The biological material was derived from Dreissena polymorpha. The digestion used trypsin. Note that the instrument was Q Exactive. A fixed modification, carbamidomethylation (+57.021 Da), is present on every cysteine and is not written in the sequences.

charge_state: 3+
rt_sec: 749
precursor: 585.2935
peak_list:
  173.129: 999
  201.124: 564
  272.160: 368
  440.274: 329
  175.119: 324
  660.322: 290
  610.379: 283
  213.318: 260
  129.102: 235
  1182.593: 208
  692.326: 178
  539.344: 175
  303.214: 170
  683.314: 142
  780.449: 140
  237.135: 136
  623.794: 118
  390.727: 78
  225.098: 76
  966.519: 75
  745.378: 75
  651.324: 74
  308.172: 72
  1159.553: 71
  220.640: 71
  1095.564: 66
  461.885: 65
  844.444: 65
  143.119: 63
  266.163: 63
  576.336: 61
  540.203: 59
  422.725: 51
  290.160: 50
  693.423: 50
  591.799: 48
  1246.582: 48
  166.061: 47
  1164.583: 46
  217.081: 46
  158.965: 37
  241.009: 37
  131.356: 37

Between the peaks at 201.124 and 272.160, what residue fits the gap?
Peak-to-peak difference 71.036; matches alanine (A), residue mass 71.037.

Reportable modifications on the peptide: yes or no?
Yes. To be listed: oxidation on M11.

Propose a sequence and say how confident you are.
TVAVHSEADSM[Oxidation]AVHKR
Estimated probability: 0.99

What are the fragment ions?
a2 (173.129), y1 (175.119), b2 (201.124), int SE (217.081), y3^2+ (220.640), int HS (225.098), int VH (237.135), int HK (266.163), b3 (272.160), y2 (303.214), int AVH (308.172), y7-CH4SO^2+ (390.727), y7^2+ (422.725), y3 (440.274), y4 (539.344), y11-CH4SO^2+ (591.799), y5 (610.379), y11^2+ (623.794), y12-CH4SO^2+ (660.322), y12-H2O^2+ (683.314), y12^2+ (692.326), y7-CH4SO (780.449), y7 (844.444), y10 (1159.553), y11-CH4SO (1182.593), y11 (1246.582)

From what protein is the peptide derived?
Propionyl-CoA carboxylase alpha chain, mitochondrial (DPMN_138067, A0A9D4JEA1), residues 60 to 75.

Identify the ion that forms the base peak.
m/z 173.129: a2, the first 2 residues (TV), charge 1+, minus CO.